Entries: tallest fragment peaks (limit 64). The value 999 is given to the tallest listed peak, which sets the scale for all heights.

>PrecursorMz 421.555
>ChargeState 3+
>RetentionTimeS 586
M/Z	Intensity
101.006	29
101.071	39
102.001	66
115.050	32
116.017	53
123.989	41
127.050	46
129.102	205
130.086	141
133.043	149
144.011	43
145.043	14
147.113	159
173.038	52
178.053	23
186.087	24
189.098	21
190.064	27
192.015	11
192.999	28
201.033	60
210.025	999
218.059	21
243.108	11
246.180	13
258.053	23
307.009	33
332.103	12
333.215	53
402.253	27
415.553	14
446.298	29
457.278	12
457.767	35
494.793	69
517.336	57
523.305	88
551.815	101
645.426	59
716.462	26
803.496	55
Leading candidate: C[Carbamidomethyl]GGGQSAKALSVK
Confidence: 0.99
Mods: carbamidomethylation on C1 | Calculated mass: 1261.6449 Da | Explained intensity: 47% | Bonds covered: 12 of 12 | Protein: A-kinase anchor protein 4 (AKAP4, Q5JQC9) | Position in protein: 587-599 | Taxon: Homo sapiens | Measured neutral mass: 1261.643 Da | Order not fixed by the main ion series: none
Assignments: 147.113: y1 | 246.180: y2 | 333.215: y3 | 446.298: y4 | 517.336: y5 | 645.426: y6 | 716.462: y7 | 803.496: y8 | 402.253: y8(2+) | 494.793: y10(2+) | 523.305: y11(2+) | 551.815: y12(2+) | 218.059: b2 | 332.103: b4 | 129.102: y1-18 | 130.086: y1-17 | 457.278: y9-18(2+) | 457.767: y9-17(2+) | 133.043: a1 | 190.064: a2 | 415.553: prec-18(3+) | 243.108: int(GGQ) | 101.071: imm. Q

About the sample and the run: Sample from Homo sapiens. Sample conditions: material: ejaculated spermatozoa. Protein digestion was performed with trypsin. The fragments were produced by HCD.